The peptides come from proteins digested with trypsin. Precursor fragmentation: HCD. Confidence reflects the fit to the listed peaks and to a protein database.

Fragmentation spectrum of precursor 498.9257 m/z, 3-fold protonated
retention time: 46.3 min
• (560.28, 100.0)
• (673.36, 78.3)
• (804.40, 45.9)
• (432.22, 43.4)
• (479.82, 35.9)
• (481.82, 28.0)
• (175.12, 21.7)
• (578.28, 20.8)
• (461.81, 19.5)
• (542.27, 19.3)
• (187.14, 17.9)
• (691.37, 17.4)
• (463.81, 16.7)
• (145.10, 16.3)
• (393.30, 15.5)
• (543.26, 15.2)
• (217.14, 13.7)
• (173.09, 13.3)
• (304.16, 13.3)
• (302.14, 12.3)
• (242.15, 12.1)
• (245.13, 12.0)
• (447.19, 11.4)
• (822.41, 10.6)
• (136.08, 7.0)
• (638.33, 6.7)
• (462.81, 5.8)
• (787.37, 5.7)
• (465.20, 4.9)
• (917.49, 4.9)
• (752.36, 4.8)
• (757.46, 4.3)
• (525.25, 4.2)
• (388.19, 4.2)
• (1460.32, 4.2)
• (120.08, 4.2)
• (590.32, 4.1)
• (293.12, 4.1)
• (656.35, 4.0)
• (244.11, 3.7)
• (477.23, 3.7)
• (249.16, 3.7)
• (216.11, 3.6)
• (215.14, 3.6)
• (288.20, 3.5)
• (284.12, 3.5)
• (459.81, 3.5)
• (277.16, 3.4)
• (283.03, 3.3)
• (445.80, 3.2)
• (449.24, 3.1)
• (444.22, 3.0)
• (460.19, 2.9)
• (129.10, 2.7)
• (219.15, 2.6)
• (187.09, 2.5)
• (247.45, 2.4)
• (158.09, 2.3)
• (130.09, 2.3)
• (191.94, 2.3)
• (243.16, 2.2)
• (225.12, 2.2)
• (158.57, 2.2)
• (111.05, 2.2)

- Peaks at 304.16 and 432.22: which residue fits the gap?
  Gap 128.06: glutamine (Q), residue mass 128.06.

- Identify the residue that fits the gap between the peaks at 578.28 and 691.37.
  Spacing 113.09 -> leucine or isoleucine (L/I), residue mass 113.08.

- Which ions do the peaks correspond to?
  175.12 [y1], 304.16 [y2], 432.22 [y3], 560.28 [y4], 673.36 [y5], 804.40 [y6], 917.49 [y7], 173.09 [b2], 302.14 [b3], 465.20 [b4], 578.28 [b5], 691.37 [b6], 822.41 [b7], 158.09 [y1-NH3], 542.27 [y4-H2O], 543.26 [y4-NH3], 284.12 [b3-H2O], 447.19 [b4-H2O], 145.10 [a2], 217.14 [int. LM-CO], 242.15 [int. LQ], 245.13 [int. LM], 249.16 [int. YI-CO], 277.16 [int. YI], 293.12 [int. EY], 477.23 [int. AEYI], 136.08 [imm(Y)]

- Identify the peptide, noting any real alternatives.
  TAEYILMLQQER
Confidence: 99%

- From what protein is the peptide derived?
  Carbohydrate-responsive element-binding protein (MLXIPL, Q9NP71), residues 696 to 707.

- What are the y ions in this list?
  y1, y2, y3, y4, y5, y6 and y7.